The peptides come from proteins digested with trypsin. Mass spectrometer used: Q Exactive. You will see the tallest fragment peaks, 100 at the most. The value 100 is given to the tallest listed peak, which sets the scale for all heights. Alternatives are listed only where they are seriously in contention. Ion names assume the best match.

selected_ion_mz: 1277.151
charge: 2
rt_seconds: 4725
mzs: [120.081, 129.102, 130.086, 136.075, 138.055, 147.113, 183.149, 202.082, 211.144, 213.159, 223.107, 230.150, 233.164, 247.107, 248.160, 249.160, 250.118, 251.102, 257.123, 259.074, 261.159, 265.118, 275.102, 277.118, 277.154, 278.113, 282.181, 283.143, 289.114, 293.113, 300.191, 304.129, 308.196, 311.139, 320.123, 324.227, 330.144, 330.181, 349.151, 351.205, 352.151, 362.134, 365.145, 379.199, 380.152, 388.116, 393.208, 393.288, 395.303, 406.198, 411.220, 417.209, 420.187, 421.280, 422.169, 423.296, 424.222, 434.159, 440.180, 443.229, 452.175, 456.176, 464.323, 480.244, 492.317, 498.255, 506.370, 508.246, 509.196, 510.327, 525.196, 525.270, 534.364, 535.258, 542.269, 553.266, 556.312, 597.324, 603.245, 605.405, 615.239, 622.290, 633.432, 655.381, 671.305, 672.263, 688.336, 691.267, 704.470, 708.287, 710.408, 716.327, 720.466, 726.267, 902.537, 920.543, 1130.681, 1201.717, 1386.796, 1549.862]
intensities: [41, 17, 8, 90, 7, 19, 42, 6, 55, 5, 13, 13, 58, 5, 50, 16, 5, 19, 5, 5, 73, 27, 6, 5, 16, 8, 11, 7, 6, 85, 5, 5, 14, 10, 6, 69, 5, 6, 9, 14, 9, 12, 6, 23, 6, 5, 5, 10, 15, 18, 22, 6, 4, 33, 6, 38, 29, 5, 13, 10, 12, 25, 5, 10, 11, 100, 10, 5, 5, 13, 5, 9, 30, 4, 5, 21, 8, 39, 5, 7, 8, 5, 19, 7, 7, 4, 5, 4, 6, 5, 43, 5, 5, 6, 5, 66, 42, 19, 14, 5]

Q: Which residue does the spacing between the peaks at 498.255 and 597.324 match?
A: Observed 99.069, residue mass 99.068, matched to valine (V).

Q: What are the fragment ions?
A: imm(F) 120.081, y1-H2O+ 129.102, y1-NH3+ 130.086, imm(Y) 136.075, y1+ 147.113, internal PL-CO 183.149, internal SN 202.082, internal PL 211.144, internal LV 213.159, internal YS-CO 223.107, y2-H2O+ 230.150, a2+ 233.164, internal YT-H2O 247.107, y2+ 248.160, internal LY-CO 249.160, internal NY-CO 250.118, internal YS 251.102, internal GQA 257.123, b2+ 261.159, internal YT 265.118, internal YE-H2O 275.102, internal LY 277.154, internal NY 278.113, internal APL 282.181, internal SSN 289.114, internal YE 293.113, internal LVS 300.191, internal PLP 308.196, internal LPI 324.227, internal YGQ 349.151, internal SYT 352.151, internal SNY 365.145, y3-H2O+ 393.208, internal LYE 406.198, y3+ 411.220, internal YGQA 420.187, internal PLPI 421.280, internal SNYG 422.169, internal PILV 423.296, b3+ 424.222, internal YSSN 452.175, internal YEY 456.176, y4-H2O+ 480.244, y4+ 498.255, internal PILVS 510.327, a4+ 525.270, internal PLPIL 534.364, b4-H2O+ 535.258, b4+ 553.266, y5+ 597.324, internal PLPILV 633.432, a5+ 688.336, y6+ 710.408, b5+ 716.327, y8-H2O+ 902.537, y8+ 920.543, y10+ 1130.681, y11+ 1201.717, y13+ 1386.796, y14+ 1549.862

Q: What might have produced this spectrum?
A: FLYEYSSNYGQAPLPILVSYTK
P(correct): 99%

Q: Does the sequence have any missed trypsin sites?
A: No missed cleavages.

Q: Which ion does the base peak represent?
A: m/z 498.255 = y4+; the last 4 residues (SYTK), charge 1+.

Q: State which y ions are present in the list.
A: y1, y2, y3, y4, y5, y6, y8, y10, y11, y13 and y14.

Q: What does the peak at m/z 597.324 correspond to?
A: For m/z 597.324, the assignment is y5+: the last 5 residues (VSYTK), charge 1+.